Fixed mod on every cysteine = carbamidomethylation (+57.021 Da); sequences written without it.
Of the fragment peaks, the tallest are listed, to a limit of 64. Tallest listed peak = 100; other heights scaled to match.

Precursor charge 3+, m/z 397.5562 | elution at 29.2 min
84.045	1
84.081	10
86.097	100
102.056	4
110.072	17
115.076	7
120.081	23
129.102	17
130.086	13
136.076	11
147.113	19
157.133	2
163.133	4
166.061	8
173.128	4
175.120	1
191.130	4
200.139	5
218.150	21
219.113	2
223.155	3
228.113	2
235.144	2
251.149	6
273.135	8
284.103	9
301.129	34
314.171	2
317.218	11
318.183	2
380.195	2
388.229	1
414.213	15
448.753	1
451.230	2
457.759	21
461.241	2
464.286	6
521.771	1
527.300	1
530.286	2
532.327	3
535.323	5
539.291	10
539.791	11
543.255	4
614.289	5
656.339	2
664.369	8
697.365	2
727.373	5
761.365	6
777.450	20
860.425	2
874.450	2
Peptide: IYHLEAFVAK
Confidence: 99%
PTMs: none; Formula: C58H87N13O14; Calculated mass: 1189.6495 Da; Backbone bonds with an ion: 9 of 9; Species: Homo sapiens; Observed mass: 1189.647 Da; Order not shown by the fragments: none
Peaks accounted for:
147.113 y1
218.150 y2
317.218 y3
464.286 y4
535.323 y5
664.369 y6
777.450 y7
457.759 y8^2
539.291 y9^2
414.213 b3
527.300 b4
656.339 b5
727.373 b6
874.450 b7
129.102 y1-H2O
130.086 y1-NH3
200.139 y2-H2O
448.753 y8-H2O^2
530.286 y9-H2O^2
219.113 int. AF
223.155 int. HL-CO
251.149 int. HL
273.135 int. YH-CO
301.129 int. YH
314.171 int. LEA
318.183 int. AFV
380.195 int. HLE
451.230 int. HLEA
461.241 int. LEAF
543.255 int. YHLE
84.045 E-H2O immonium
84.081 K-NH3 immonium
86.097 L/I immonium
102.056 E immonium
110.072 H immonium
120.081 F immonium
136.076 Y immonium
539.791 y9^2 iso1

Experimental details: The biological source of the sample is Homo sapiens. Conditions of this sample: run type: fraction series; strain: Hep3B; material: cells; health: hepatocellular carcinoma; method: Q Exactive, data-dependent LC-MS/MS; fraction: fraction 13. The peptide ions were fragmented by HCD.